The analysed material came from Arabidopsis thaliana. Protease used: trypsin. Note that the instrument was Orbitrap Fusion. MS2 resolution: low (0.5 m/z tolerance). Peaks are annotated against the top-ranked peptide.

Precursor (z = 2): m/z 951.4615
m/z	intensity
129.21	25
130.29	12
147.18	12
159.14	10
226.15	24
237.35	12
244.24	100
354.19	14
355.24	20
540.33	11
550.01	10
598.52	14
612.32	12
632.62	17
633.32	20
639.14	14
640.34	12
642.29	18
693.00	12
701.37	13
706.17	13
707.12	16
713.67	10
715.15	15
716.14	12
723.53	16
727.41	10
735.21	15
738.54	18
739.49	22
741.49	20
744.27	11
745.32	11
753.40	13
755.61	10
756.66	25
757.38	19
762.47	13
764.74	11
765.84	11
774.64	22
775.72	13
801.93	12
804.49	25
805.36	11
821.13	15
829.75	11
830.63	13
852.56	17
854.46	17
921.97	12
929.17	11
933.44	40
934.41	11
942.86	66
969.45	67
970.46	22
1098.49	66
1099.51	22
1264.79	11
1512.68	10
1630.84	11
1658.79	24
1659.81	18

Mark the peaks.
129.21	a1 or y1-H2O
147.18	y1
226.15	y2-H2O
244.24	y2
354.19	y3-H2O
355.24	y3-NH3
550.01	b9^2
598.52	b10^2
612.32	b5
741.49	b6
804.49	y7
805.36	y7+i
854.46	b7
933.44	y8
934.41	y8+i
942.86	precursor-H2O^2
969.45	b8
970.46	b8+i
1098.49	b9
1099.51	b9+i
1512.68	b13-H2O
1630.84	a14
1658.79	b14
1659.81	b14+i

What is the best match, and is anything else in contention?
RFGHNEIDEPSFTQPK - 99%